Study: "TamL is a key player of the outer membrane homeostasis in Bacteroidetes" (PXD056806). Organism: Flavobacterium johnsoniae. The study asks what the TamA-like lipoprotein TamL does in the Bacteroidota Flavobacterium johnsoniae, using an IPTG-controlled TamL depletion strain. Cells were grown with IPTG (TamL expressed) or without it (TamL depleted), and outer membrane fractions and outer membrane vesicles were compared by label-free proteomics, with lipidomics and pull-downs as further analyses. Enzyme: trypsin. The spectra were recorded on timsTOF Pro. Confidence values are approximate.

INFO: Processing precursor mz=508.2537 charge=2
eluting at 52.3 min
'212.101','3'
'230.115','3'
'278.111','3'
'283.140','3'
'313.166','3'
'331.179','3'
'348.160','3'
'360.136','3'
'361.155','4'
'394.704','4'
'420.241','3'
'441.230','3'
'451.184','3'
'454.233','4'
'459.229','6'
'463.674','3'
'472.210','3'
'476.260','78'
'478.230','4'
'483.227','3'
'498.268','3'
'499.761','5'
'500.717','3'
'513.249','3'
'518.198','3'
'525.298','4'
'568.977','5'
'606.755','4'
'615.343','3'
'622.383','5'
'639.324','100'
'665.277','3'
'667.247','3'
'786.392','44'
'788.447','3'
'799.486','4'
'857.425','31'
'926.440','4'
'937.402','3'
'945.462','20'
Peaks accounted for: 212.101 is b3-H2O+, 230.115 is b3+, 459.229 is y4-NH3+, 476.260 is y4+, 639.324 is y5+, 786.392 is y6+, 857.425 is y7+, 926.440 is y8-H2O+
Assignment: ASAFYGPFR
Estimated confidence: 99%
PTMs: none
Calculated monoisotopic mass: 1014.4923 Da
Error: +0.5 ppm
Intensity explained: 68%
Cleavage: one end was not made by the enzyme
Residues whose order the peaks leave open: A1-S2, G6-R9